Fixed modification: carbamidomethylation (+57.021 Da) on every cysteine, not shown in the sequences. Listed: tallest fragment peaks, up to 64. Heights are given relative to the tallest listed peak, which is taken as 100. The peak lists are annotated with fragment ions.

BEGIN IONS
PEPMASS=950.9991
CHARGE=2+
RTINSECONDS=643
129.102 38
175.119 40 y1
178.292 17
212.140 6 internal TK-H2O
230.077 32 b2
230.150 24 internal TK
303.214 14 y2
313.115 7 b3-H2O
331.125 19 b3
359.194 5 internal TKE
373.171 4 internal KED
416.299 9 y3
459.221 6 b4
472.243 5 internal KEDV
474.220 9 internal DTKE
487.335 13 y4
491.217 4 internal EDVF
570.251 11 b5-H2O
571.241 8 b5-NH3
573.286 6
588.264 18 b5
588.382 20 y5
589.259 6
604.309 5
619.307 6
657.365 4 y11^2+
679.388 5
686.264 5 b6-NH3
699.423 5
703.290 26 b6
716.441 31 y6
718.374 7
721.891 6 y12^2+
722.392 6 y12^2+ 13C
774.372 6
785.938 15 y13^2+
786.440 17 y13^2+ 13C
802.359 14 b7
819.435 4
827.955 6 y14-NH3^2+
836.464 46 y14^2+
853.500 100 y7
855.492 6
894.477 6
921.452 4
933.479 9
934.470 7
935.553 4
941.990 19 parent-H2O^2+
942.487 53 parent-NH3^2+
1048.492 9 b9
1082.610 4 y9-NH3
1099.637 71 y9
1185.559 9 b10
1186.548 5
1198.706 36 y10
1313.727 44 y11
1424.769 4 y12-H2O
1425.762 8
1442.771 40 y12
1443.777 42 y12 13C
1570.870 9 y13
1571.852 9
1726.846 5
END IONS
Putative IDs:
#1 NDTKEDVFVHQTAIKR: confident
Chemical formula: C82H133N25O27
Intensity explained: 84%
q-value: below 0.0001
From protein: Y-box-binding protein 2 (Ybx2, Q9Z2C8)
Precursor neutral mass: 1899.984 Da
Stretches of unproven order: N1-D2, F8-V9

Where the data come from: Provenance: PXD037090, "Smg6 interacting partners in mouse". The origin of the sample is Mus musculus. Conditions of this sample: material: chromatoid body from testis; genotype: Smg6 germ-cell conditional knockout (Ngn3-Cre); extract: DDX4 immunoprecipitation (chromatoid body isolation). Peptides were produced with trypsin as the protease. Fragmentation by HCD; spectra measured on LTQ Orbitrap Elite.